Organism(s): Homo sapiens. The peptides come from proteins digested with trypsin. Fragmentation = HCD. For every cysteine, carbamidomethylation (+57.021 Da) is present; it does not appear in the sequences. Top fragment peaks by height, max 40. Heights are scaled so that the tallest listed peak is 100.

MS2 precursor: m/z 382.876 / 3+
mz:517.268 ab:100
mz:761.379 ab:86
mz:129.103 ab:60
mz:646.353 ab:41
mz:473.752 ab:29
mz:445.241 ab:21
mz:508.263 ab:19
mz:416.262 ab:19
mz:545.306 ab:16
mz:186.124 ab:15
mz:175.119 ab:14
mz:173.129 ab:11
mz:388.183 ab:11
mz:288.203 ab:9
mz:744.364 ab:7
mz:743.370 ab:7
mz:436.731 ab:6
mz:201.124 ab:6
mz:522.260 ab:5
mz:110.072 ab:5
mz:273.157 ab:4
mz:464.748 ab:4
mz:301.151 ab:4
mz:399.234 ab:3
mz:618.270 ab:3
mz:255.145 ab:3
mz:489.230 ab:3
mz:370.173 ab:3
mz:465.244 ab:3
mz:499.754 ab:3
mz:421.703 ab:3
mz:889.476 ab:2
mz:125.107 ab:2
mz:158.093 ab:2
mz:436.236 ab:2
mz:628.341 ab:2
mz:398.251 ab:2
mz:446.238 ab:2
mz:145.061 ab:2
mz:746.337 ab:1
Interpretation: LSGKDTEQIR, probability 99%
Formula: C47H83N15O18 | Theoretical neutral mass: 1145.6041 Da | Explained intensity: 81% | Protein's organism: Homo sapiens | Order not shown by the fragments: none
Interpreted peaks:
145.06: internal SG
158.09: y1-NH3
173.13: a2
175.12: y1
186.12: internal GK
201.12: b2
273.16: y4++
288.20: y2
301.15: internal GKD
388.18: internal SGKD
398.25: y3-H2O
399.23: y3-NH3
416.26: y3
421.70: b8-NH3++
436.24: y7-H2O++
436.73: y7-NH3++
445.24: y7++
464.75: y8-H2O++
473.75: y8++
508.26: y9-H2O++
517.27: y9++
545.31: y4
628.34: y5-H2O
646.35: y5
743.37: y6-H2O
761.38: y6
889.48: y7